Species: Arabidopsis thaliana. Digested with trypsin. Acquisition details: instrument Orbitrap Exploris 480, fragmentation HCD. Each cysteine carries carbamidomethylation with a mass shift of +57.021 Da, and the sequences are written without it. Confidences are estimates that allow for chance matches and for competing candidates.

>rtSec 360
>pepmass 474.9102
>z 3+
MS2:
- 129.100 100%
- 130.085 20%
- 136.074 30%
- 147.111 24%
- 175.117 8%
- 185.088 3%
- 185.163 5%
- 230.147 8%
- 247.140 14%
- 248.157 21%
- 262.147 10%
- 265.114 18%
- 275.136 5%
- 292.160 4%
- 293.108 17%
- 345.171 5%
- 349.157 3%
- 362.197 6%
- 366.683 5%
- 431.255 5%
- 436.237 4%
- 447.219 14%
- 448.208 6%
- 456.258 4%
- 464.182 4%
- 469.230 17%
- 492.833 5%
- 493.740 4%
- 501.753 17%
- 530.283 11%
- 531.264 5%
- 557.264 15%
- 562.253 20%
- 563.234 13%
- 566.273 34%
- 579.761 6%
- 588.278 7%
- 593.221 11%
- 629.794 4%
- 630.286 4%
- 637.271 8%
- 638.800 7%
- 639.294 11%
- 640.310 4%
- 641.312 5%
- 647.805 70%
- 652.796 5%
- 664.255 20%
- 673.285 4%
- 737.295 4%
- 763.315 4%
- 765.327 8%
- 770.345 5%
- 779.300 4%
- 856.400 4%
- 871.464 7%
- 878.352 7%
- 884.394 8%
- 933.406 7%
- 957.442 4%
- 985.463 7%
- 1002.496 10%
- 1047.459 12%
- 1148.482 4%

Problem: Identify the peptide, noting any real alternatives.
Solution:
1) KYEMGRQPANTK, 0.99

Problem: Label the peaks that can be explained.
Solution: 129.100: y1-H2O, 130.085: y1-NH3, 136.074: immonium Y, 147.111: y1, 230.147: y2-H2O, 248.157: y2, 265.114: internal-YE-CO, 275.136: b2-NH3, 292.160: b2, 293.108: internal-YE, 345.171: y3-NH3, 362.197: y3, 436.237: y8^2, 447.219: b7^2, 469.230: prec-NH3^3, 501.753: y9^2, 530.283: y5, 531.264: b9^2, 557.264: y10-H2O^2, 566.273: y10^2, 579.761: b10-NH3^2, 588.278: b10^2, 629.794: b11-H2O^2, 630.286: b11-NH3^2, 638.800: b11^2, 639.294: y11-NH3^2, 641.312: y6-NH3, 647.805: y11^2, 871.464: y8, 985.463: y9-NH3, 1002.496: y9

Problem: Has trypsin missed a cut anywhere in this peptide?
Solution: 2 found, after K1 and R6.

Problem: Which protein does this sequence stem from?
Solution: Small ribosomal subunit protein eS8z (RPS8A, Q93VG5), residues 26 to 37.

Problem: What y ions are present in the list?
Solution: y1, y2, y3, y5, y8, y9, y10 and y11.

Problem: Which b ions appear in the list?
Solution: b2, b7, b9, b10 and b11.